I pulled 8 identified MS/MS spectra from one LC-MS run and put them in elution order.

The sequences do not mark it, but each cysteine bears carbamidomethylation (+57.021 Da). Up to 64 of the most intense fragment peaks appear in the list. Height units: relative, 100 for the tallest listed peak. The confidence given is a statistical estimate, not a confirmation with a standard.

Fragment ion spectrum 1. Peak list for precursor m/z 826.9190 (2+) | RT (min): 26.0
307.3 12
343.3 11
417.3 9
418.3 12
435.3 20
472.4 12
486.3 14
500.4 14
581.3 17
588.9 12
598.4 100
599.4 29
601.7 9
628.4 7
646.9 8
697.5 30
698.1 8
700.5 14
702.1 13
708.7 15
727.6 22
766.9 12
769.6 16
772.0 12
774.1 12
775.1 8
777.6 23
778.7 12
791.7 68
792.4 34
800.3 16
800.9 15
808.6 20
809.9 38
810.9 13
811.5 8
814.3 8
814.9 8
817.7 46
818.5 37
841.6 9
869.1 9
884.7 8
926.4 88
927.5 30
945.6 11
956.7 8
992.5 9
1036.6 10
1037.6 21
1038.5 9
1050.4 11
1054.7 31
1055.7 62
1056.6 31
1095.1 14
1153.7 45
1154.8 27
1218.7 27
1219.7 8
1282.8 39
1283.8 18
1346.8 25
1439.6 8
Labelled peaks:
- 307.3: y2
- 435.3: y3
- 598.4: y4
- 697.5: y5
- 926.4: y8
- 1054.7: y9
- 1153.7: y10
- 1282.8: y11
- 500.4: b5
- 727.6: b7
- 956.7: b10
- 1055.7: b11
- 1218.7: b12
- 1346.8: b13
- 417.3: y3-H2O
- 418.3: y3-NH3
- 1036.6: y9-H2O
- 811.5: b8-NH3
- 343.3: a4
- 472.4: a5
- 581.3: b6-H2O or y4-NH3
- 1037.6: y9-NH3 or b11-H2O
- 817.7: parent-H2O(2+)
- 927.5: y8 13C
- 1056.6: b11 13C
- 1154.8: y10 13C
- 1219.7: b12 13C
- 1283.8: y11 13C
Match: ITGVEVQTGAVYQCK
Confidence in the match: 99%
Intensity explained: 58%; Source protein: tRNA uridine 5-carboxymethylaminomethyl modification enzyme MnmG (mnmG, A0ABT5UTR6)

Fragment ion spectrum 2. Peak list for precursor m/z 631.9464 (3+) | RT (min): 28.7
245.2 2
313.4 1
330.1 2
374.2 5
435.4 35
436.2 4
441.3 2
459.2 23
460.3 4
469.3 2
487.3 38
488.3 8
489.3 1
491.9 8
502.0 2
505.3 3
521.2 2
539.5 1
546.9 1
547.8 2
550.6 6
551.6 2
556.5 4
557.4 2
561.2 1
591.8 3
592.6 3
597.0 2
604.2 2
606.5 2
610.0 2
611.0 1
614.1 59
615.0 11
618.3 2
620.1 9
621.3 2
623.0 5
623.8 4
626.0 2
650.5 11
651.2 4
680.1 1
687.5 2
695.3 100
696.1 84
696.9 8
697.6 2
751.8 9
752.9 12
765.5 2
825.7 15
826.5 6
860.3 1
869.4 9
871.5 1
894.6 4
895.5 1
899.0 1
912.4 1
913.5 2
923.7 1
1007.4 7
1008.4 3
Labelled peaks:
- 869.4: y7
- 435.4: y7(2+)
- 491.9: y8(2+)
- 556.5: y9(2+)
- 614.1: y10(2+)
- 695.3: y11(2+)
- 751.8: y12(2+)
- 825.7: y13(2+)
- 505.3: b4
- 374.2: b3-H2O
- 487.3: b4-H2O
- 650.5: b5-H2O
- 1007.4: b8-H2O
- 488.3: b4-H2O 13C
- 1008.4: b8-H2O 13C
Match: EDFIYDEIPM(+15.99)EPHDK
Confidence in the match: 99%
Intensity explained: 56%

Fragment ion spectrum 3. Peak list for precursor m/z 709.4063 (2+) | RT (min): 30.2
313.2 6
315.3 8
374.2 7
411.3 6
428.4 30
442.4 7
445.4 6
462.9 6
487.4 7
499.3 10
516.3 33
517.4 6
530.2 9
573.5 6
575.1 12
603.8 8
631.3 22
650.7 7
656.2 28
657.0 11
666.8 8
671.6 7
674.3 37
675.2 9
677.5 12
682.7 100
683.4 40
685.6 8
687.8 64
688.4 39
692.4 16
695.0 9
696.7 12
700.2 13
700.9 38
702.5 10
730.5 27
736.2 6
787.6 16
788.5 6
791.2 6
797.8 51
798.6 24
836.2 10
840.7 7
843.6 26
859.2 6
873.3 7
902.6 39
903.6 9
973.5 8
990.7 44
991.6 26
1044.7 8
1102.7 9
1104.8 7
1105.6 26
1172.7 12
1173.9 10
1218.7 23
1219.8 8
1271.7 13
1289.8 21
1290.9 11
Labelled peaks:
- 374.2: y3
- 445.4: y4
- 516.3: y5
- 631.3: y6
- 730.5: y7
- 843.6: y8
- 990.7: y9
- 1105.6: y10
- 1218.7: y11
- 1289.8: y12
- 313.2: b3
- 428.4: b4
- 688.4: b6
- 787.6: b7
- 902.6: b8
- 1044.7: b10
- 1172.7: b11
- 1271.7: b12
- 499.3: y5-NH3
- 411.3: b4-NH3
- 700.9: parent-H2O(2+)
- 517.4: y5 13C
- 788.5: b7 13C
- 903.6: b8 13C
- 991.6: y9 13C
- 1173.9: b11 13C
- 1219.8: y11 13C
- 1290.9: y12 13C
Match: KAIDFLVDAAQVK
Confidence in the match: 99%
Intensity explained: 47%; Source protein: Trigger factor (tig, A0ABT5UNS9)

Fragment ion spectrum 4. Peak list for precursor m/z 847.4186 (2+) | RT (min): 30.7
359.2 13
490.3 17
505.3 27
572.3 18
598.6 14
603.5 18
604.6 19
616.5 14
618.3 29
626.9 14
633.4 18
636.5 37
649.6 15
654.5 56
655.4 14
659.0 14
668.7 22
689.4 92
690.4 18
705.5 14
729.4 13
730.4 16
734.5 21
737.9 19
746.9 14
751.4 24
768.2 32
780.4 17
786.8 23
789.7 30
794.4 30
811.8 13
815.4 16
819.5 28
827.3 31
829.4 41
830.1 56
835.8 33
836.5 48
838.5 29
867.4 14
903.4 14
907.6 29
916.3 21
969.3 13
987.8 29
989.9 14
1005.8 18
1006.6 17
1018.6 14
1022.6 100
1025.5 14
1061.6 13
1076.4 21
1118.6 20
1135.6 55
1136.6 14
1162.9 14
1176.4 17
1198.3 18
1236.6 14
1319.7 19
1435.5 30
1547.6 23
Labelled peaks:
- 618.3: y5
- 689.4: y6
- 836.5: y7
- 907.6: y8
- 1022.6: y9
- 1135.6: y10
- 1236.6: y11
- 1319.7: b12
- 819.5: y7-NH3
- 1118.6: y10-NH3
- 654.5: b6-H2O
- 838.5: parent-H2O(2+)
- 690.4: y6 13C
- 1136.6: y10 13C
Match: EINTTIDAFANEDIK
Confidence in the match: 99%
Intensity explained: 35%

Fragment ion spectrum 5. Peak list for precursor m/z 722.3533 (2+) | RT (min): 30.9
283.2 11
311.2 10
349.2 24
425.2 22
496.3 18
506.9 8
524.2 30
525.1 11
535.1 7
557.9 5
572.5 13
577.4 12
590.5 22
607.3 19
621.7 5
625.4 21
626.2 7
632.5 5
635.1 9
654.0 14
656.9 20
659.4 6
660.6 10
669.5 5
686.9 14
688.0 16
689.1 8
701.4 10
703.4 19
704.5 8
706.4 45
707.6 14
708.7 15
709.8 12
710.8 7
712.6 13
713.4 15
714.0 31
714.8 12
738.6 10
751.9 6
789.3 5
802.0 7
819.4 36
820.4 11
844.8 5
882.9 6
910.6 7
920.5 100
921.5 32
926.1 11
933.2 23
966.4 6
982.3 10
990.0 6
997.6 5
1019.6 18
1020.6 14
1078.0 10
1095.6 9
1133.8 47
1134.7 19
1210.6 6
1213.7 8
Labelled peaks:
- 349.2: y3
- 577.4: y5
- 706.4: y6
- 819.4: y7
- 920.5: y8
- 1019.6: y9
- 1133.8: y10
- 311.2: b2
- 425.2: b3
- 524.2: b4
- 625.4: b5
- 738.6: b6
- 1095.6: b9
- 1210.6: b10
- 607.3: b5-H2O
- 283.2: a2
- 496.3: a4
- 713.4: parent-H2O(2+)
- 525.1: b4 13C
- 626.2: b5 13C
- 707.6: y6 13C
- 820.4: y7 13C
- 921.5: y8 13C
- 1020.6: y9 13C
- 1134.7: y10 13C
Match: YFNVTIEDIDSK
Confidence in the match: 99%
Intensity explained: 58%; Source protein: Chromosomal replication initiator protein DnaA (dnaA, A0ABT5UTZ1)

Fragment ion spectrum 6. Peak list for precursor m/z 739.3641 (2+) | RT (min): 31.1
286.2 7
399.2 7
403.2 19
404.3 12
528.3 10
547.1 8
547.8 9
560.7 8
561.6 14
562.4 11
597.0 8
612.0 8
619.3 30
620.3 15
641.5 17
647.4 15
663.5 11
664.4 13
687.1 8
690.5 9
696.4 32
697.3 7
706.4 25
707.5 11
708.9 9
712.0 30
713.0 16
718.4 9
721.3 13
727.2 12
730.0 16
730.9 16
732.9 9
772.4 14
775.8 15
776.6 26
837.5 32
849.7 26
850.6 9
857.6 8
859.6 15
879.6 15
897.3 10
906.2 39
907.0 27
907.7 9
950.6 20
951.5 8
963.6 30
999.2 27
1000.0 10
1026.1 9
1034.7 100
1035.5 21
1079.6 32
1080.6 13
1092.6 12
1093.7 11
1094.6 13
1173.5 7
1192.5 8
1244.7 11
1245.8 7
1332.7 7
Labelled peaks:
- 562.4: y5
- 619.3: y6
- 706.4: y7
- 837.5: y8
- 950.6: y9
- 1079.6: y10
- 597.0: y11(2+)
- 286.2: b3
- 399.2: b4
- 528.3: b5
- 641.5: b6
- 772.4: b7
- 859.6: b8
- 1173.5: b11
- 1244.7: b12
- 620.3: y6 13C
- 707.5: y7 13C
- 951.5: y9 13C
- 1080.6: y10 13C
- 1245.8: b12 13C
Match: DGLIEIMSGEQASK
Confidence in the match: 99%
Intensity explained: 29%

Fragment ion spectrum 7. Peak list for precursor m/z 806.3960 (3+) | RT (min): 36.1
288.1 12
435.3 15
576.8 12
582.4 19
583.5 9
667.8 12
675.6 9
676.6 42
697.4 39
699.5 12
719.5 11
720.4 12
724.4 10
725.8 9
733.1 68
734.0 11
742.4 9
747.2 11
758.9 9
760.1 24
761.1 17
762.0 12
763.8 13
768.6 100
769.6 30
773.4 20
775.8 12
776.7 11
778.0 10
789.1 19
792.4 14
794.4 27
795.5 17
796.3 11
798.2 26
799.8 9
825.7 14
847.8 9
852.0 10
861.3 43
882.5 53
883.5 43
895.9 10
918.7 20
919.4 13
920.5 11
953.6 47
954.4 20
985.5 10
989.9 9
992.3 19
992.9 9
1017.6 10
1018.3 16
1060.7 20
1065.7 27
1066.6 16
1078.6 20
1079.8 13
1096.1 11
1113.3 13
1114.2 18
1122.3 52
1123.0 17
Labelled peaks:
- 435.3: y3
- 582.4: y4
- 697.4: y5
- 882.5: y7
- 953.6: y8
- 1066.6: y9
- 773.4: b7
- 676.6: b13(2+)
- 733.1: b14(2+)
- 825.7: b16(2+)
- 861.3: b17(2+)
- 918.7: b18(2+)
- 992.3: b19(2+)
- 1065.7: b20(2+)
- 1122.3: b21(2+)
- 852.0: b17-H2O(2+)
- 1113.3: b21-H2O(2+)
- 768.6: y6 or b15(2+)
- 583.5: y4 13C
Match: LNATDEEVHAAAELANADFFIR
Confidence in the match: 99%
Intensity explained: 49%

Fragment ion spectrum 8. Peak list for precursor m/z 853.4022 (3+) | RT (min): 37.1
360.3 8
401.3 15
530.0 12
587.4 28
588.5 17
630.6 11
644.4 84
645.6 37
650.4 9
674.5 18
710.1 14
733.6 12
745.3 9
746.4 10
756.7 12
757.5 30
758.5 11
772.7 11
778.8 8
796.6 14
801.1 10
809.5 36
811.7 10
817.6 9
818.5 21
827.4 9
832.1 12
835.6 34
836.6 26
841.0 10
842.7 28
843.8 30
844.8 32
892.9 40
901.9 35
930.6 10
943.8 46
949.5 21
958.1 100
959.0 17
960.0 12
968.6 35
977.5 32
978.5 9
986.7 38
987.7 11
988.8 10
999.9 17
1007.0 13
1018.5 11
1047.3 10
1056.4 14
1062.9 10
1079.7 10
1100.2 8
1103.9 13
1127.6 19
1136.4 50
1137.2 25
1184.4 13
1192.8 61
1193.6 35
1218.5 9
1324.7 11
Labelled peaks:
- 401.3: y3
- 587.4: y5
- 644.4: y6
- 757.5: y7
- 943.8: y9
- 968.6: b8
- 958.1: b17(2+)
- 986.7: b18(2+)
- 1079.7: b20(2+)
- 1136.4: b21(2+)
- 1192.8: b22(2+)
- 977.5: b18-H2O(2+)
- 645.6: y6 13C
- 758.5: y7 13C
Match: KDDMYMLASESCAIDAIGGELIR
Confidence in the match: 99%
Intensity explained: 42%

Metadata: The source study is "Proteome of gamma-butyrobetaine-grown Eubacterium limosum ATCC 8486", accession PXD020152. Biological source: Eubacterium limosum. Recorded for this sample: strain: ATCC 8486; genome: CP019962.1; material: cells; treatment: gamma-butyrobetaine as growth substrate; dose: 50 mM; medium: defined anaerobic low salt medium. Proteins were cut into peptides with trypsin. The instrument was Orbitrap Fusion. Expect fragment mass errors of up to 0.5 m/z.